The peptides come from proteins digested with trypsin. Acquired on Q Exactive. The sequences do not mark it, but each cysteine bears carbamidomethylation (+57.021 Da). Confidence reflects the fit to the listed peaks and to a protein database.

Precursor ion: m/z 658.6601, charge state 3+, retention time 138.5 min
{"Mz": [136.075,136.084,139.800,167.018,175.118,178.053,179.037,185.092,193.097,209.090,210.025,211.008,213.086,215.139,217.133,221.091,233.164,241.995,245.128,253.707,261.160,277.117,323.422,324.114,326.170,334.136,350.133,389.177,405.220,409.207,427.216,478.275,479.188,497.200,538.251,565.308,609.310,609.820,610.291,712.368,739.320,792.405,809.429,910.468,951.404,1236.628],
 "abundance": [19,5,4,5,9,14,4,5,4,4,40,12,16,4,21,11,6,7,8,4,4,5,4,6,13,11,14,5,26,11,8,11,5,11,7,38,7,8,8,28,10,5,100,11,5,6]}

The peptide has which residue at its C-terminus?
Arginine, written R.

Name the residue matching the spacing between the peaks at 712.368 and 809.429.
With a residue mass of 97.053, proline (P) matches the gap of 97.061.

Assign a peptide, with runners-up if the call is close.
YGEFIEPDLTPFSGVFR (high)

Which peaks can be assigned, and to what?
y1 175.118
y4 478.275
y5 565.308
y6 712.368
y7 809.429
y7++ 405.220
y8 910.468
b2 221.091
b3 350.133
b4 497.200
b5 610.291
b6 739.320
b8 951.404
y7-NH3 792.405
y11-H2O++ 609.310
b4-H2O 479.188
a2 193.097
int(PD-CO) 185.092
int(PD) 213.086
int(LT) 215.139
int(PF-CO) 217.133
int(FI-CO) 233.164
int(PF) 245.128
int(FI) 261.160
int(EF) 277.117
int(PDL) 326.170
int(GEF) 334.136
int(PFSG) 389.177
int(PDLT) 427.216
imm Y 136.075

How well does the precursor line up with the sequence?
That is an error of +0.7 ppm, since the calculated m/z is 658.6596.

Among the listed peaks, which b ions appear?
b2, b3, b4, b5, b6 and b8.

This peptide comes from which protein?
Uncharacterized protein (C4B63_43g168, A0A2V2V4H2, Trypanosoma cruzi), residues 245 to 261 (shared; other genes: 2).

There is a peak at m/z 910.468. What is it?
The ion y8 accounts for m/z 910.468: the last 8 residues (TPFSGVFR), charge 1+.